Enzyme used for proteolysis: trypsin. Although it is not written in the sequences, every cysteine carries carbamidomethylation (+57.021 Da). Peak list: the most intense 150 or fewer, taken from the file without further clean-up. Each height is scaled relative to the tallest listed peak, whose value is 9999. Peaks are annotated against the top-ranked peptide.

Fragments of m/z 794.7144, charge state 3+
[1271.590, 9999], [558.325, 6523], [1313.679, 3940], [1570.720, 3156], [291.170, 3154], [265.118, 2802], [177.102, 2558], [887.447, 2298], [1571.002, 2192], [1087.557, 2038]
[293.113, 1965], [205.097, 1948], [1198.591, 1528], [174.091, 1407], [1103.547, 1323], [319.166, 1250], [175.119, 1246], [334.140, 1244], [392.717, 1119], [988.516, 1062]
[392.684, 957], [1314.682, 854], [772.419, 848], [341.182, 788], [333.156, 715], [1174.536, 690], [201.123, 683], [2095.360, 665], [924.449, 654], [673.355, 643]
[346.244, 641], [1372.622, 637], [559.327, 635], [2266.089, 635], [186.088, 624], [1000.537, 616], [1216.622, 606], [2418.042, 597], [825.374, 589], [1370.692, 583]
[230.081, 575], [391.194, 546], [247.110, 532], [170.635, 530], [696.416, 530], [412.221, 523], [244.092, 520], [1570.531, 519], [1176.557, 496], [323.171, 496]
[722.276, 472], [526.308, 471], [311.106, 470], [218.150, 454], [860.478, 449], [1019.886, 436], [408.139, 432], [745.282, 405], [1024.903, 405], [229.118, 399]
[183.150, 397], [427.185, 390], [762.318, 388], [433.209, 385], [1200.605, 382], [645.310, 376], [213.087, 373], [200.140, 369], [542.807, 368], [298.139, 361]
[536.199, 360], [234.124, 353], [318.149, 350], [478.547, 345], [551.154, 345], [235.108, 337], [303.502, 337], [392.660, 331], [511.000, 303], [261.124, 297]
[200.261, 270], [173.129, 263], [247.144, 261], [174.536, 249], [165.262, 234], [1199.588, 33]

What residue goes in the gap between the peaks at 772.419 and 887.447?
Measured gap 115.028 versus residue mass 115.027: a match to aspartate (D).

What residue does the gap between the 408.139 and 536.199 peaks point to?
Spacing 128.060 -> glutamine (Q), residue mass 128.059.

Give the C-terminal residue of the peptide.
K, that is, lysine.

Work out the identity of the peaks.
218.150: y2 +AK, 346.244: y3 +K, 558.325: y5 +PD, 673.355: y6 +D, 772.419: y7 +V, 887.447: y8 +D, 1000.537: y9 +L, 1087.557: y10 +S, 293.113: b2 +YE, 408.139: b3 +D, 536.199: b4 +Q, 722.276: b5 +W, 200.140: y2-H2O, 201.123: y2-NH3, 1198.591: y11-NH3, 265.118: a2, 333.156: internal ANF, 341.182: internal PDK, 412.221: internal PDKA, 427.185: internal DVDP, 559.327: y5 M+1, 1199.588: y11-NH3 M+1

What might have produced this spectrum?
YEDQWANFIQSLDVDPDKAK [0.99]
Probable second peptide in the scan: GFEVLYM(+15.99)VDPIDEYAVTHLR (3+), giving 175.119: y1, 205.097: b2, 334.140: b3, 433.209: b4, 526.308: y4, 696.416: y6, 988.516: y8, 1103.547: y9, 1313.679: y11